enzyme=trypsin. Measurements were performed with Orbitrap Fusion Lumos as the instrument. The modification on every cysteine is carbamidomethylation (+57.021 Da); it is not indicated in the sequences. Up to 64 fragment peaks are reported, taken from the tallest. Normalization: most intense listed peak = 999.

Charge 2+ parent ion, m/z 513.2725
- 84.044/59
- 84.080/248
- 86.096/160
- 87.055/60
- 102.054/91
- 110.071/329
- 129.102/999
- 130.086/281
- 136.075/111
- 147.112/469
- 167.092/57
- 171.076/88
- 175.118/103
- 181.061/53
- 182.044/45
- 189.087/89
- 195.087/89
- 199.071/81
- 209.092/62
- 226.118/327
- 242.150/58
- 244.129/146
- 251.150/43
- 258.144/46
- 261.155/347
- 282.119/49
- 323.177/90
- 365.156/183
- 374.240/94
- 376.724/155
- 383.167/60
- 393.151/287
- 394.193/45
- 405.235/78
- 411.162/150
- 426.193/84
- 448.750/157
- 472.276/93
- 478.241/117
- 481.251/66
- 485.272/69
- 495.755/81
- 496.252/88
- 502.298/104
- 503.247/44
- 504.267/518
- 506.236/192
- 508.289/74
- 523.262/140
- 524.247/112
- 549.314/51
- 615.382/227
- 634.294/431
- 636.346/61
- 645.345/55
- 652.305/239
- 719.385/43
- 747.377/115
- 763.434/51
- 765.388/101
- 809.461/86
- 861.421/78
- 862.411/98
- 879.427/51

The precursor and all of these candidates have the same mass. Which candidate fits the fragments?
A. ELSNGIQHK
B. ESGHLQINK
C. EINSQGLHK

Candidate B: ESGHLQINK.

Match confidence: 99%
Peaks accounted for: {"immonium E-H2O": 84.044, "immonium K-NH3": 84.080, "immonium L/I": 86.096, "immonium N": 87.055, "a1": 102.054, "immonium H": 110.071, "y1-H2O": 129.102, "y1-NH3": 130.086, "y1": 147.112, "internal GH-CO": 167.092, "a2": 189.087, "internal GH": 195.087, "b2-H2O": 199.071, "internal LQ": 242.150, "y2-NH3": 244.129, "internal HL": 251.150, "y2": 261.155, "internal SGH": 282.119, "y3": 374.240, "y6^2": 376.724, "a4": 383.167, "b4-H2O": 393.151, "y7^2": 405.235, "b4": 411.162, "y8^2": 448.750, "y4-NH3": 485.272, "a5": 496.252, "y4": 502.298, "prec-H2O^2": 504.267, "b5-H2O": 506.236, "b5": 524.247, "y5": 615.382, "b6-H2O": 634.294, "b6": 652.305, "b7-H2O": 747.377, "b7": 765.388, "y7": 809.461, "b8-H2O": 861.421, "b8-NH3": 862.411, "b8": 879.427}